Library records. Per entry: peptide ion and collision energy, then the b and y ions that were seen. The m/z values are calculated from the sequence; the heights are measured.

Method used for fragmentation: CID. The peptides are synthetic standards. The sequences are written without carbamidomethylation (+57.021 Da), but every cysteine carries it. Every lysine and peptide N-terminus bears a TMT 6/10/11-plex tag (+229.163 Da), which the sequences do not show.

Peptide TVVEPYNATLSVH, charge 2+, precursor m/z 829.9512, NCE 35
(255.145 30) (y2); (331.218 60) (b1); (342.177 130) (y3); (430.286 100) (b2); (455.261 60) (y4); (501.256 30) (y9²⁺);
(529.355 240) (b3); (556.309 60) (y5); (627.346 60) (y6); (658.397 1000) (b4); (664.846 20) (y12²⁺); (741.389 60) (y7);
(755.450 60) (b5); (918.513 240) (b6); (1001.505 220) (y9); (1032.556 180) (b7); (1103.593 280) (b8); (1130.548 60) (y10);
(1204.641 180) (b9); (1229.616 70) (y11); (1317.725 230) (b10); (1328.684 30) (y12); (1404.757 210) (b11); (1503.826 290) (b12)

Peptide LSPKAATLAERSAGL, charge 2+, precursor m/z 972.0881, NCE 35
(343.254 233) (b1); (430.286 183) (b2); (503.294 267) (y5); (530.293 33) (y11²⁺); (564.363 117) (b7²⁺); (620.905 67) (b8²⁺);
(632.336 50) (y6); (656.424 200) (b9²⁺); (703.373 150) (y7); (720.945 133) (b10²⁺); (757.449 1000) (y13²⁺); (798.995 217) (b11²⁺);
(800.965 917) (y14²⁺); (816.457 50) (y8); (842.512 117) (b12²⁺); (878.030 183) (b13²⁺); (884.597 333) (b4); (906.541 683) (b14²⁺);
(917.505 167) (y9); (955.634 283) (b5); (988.542 167) (y10); (1026.671 133) (b6); (1059.579 167) (y11); (1127.719 100) (b7);
(1240.803 67) (b8); (1311.840 150) (b9); (1416.837 33) (y12); (1440.883 150) (b10); (1513.890 317) (y13); (1600.922 417) (y14)

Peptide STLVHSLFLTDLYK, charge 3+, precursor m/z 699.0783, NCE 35
(376.276 770) (y1); (384.234 80) (b5²⁺); (418.250 20) (b2); (427.750 210) (b6²⁺); (484.292 300) (b7²⁺); (491.295 30) (y6²⁺);
(531.334 40) (b3); (539.339 1000) (y2); (557.827 930) (b8²⁺); (564.829 20) (y7²⁺); (614.369 970) (b9²⁺); (621.371 20) (y8²⁺);
(630.402 100) (b4); (652.423 330) (y3); (664.887 370) (y9²⁺); (722.406 760) (b11²⁺); (733.416 30) (y10²⁺); (767.450 450) (y4);
(778.948 770) (b12²⁺); (782.950 30) (y11²⁺); (860.480 670) (b13²⁺); (868.498 510) (y5); (967.577 30) (b7); (981.582 230) (y6);
(1128.650 150) (y7); (1241.734 20) (y8); (1328.778 10) (b10); (1564.894 10) (y11)

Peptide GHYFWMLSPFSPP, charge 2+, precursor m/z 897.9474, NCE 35
(300.155 410) (y3); (447.224 10) (y4); (526.255 140) (b6²⁺); (582.797 160) (b7²⁺); (587.314 30) (b3); (626.313 40) (b8²⁺);
(631.309 500) (y6); (734.382 110) (b4); (744.393 110) (y7); (748.373 130) (b10²⁺); (754.855 20) (y12²⁺); (840.416 10) (b12²⁺);
(875.433 40) (y8); (920.462 70) (b5); (1051.502 180) (b6); (1061.512 30) (y9); (1164.586 1000) (b7); (1495.739 530) (b10)